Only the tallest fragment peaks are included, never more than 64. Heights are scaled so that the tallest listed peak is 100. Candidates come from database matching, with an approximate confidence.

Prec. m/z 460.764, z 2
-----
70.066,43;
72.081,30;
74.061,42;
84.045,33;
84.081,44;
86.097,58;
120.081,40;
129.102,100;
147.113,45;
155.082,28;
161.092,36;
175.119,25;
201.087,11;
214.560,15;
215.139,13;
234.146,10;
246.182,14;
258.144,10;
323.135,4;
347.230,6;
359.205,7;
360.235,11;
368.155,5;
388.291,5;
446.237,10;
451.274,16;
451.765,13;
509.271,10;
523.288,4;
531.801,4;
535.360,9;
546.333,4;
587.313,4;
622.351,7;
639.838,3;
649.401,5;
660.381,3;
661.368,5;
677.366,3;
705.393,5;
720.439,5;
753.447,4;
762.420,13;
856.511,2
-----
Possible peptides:
1. EAANFKLK (confidence 99%)
Formula: C42H69N11O12; Theoretical neutral mass: 919.5127 Da; Explained intensity: 47%; Bond coverage: 5 of 7; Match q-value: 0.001; Taxon: Mus musculus
Peaks accounted for:
y1	147.113
y3	388.291
y4	535.360
y5	649.401
y6	720.439
b2	201.087
y1-H2O	129.102
b4-H2O	368.155
imm E-H2O	84.045
imm K-NH3	84.081
imm L/I	86.097
imm F	120.081

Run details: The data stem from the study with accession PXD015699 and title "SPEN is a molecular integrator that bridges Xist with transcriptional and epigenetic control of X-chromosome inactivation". The sample was sourced from Mus musculus. Proteolysis was carried out with trypsin. Acquisition details: instrument Q Exactive HF-X, fragmentation HCD.